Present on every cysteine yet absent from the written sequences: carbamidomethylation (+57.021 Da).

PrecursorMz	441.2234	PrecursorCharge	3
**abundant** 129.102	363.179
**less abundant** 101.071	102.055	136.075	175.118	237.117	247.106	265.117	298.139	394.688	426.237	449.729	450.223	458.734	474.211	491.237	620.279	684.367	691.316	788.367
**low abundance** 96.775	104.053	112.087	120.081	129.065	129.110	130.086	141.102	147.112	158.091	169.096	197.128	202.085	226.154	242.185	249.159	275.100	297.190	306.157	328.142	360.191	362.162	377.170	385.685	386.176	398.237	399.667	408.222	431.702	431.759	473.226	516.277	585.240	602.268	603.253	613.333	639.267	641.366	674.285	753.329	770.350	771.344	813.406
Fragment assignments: 175.118 [y1 +R] | 306.157 [y2 +M] | 363.179 [y3 +G] | 491.237 [y4 +Q] | 620.279 [y5 +E] | 691.316 [y6 +A] | 788.367 [y7 +P] | 394.688 [y7^2] | 458.734 [y8^2 +K] | 158.091 [y1-NH3] | 473.226 [y4-H2O] | 474.211 [y4-NH3] | 602.268 [y5-H2O] | 603.253 [y5-NH3] | 674.285 [y6-NH3] | 770.350 [y7-H2O] | 771.344 [y7-NH3] | 385.685 [y7-H2O^2] | 386.176 [y7-NH3^2] | 449.729 [y8-H2O^2] | 450.223 [y8-NH3^2] | 275.100 [b2-H2O] | 516.277 [b4-H2O] | 613.333 [b5-H2O] | 684.367 [b6-H2O] | 813.406 [b7-H2O] | 102.055 [a1] | 265.117 [a2] | 141.102 [PA-CO internal] | 169.096 [PA internal] | 226.154 [KP internal] | 242.185 [IK internal] | 297.190 [KPA internal] | 298.139 [PAE internal] | 101.071 [Imm-Q] | 104.053 [Imm-M] | 112.087 [Imm-R-NH3] | 136.075 [Imm-Y]
Interpretation: EYIKPAEQGMR, confident, 99%
Elemental formula: C57H92N16O18S
Share of listed intensity explained: 68%
Bond coverage: 8 of 10
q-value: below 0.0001
Stretches of unproven order: E1-I3

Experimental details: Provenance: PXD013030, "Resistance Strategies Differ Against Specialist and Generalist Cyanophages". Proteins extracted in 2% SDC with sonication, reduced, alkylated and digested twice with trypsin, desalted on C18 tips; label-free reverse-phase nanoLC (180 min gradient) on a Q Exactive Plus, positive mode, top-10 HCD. Sample details: organism: Synechococcus; treatment: cyanophage infection. Protein cleavage by trypsin. The experiment used HCD for fragmentation.